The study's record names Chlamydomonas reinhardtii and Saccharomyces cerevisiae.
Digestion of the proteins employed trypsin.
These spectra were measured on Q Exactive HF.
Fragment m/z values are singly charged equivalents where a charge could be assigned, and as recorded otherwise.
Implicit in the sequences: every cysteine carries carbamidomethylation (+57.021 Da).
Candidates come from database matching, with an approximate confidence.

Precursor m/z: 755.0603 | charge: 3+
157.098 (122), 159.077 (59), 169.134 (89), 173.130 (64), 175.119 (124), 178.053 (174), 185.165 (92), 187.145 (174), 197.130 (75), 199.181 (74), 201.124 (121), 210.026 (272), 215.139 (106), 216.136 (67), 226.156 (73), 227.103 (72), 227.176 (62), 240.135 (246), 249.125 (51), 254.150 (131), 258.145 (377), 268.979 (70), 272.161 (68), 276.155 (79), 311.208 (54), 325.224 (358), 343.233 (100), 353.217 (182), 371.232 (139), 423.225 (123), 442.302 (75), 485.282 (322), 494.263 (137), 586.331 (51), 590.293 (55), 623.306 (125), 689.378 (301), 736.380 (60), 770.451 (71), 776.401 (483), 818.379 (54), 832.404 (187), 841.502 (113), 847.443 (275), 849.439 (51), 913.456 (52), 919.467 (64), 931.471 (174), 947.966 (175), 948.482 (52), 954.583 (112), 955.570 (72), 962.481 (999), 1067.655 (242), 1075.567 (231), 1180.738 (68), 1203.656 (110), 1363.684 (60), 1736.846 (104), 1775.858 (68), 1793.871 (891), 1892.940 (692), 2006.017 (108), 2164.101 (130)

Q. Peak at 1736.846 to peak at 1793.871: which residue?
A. Spacing 57.025 -> glycine (G), residue mass 57.021.

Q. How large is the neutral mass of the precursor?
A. Applying (m/z − 1.00728) × 3 yields 2262.159 Da.

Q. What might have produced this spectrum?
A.
* VGTIVGGQTSCKLPEIEAFEK (99%)

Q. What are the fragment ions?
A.
b2	157.098
int GT	159.077
int TI-CO	187.145
int TI-H2O	197.130
int TI	215.139
int PE	227.103
b3-H2O	240.135
int GTI-H2O	254.150
b3	258.145
int GTI	272.161
y2	276.155
a4	343.233
b4-H2O	353.217
b4	371.232
y3	423.225
y4	494.263
y5	623.306
y6	736.380
y13^2+	776.401
y8	962.481
y9	1075.567
y10	1203.656
y11	1363.684
y15	1736.846
y16-H2O	1775.858
y16	1793.871
y17	1892.940
y18	2006.017
y20	2164.101

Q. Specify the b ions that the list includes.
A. b2, b3 and b4.

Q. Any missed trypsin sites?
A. The chain stayed uncut after K12, which makes 1.

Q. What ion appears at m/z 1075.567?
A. m/z 1075.567 is y9: the last 9 residues (LPEIEAFEK), charge 1+.

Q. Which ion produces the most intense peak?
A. Peak m/z 962.481 -> y8: the last 8 residues (PEIEAFEK), charge 1+.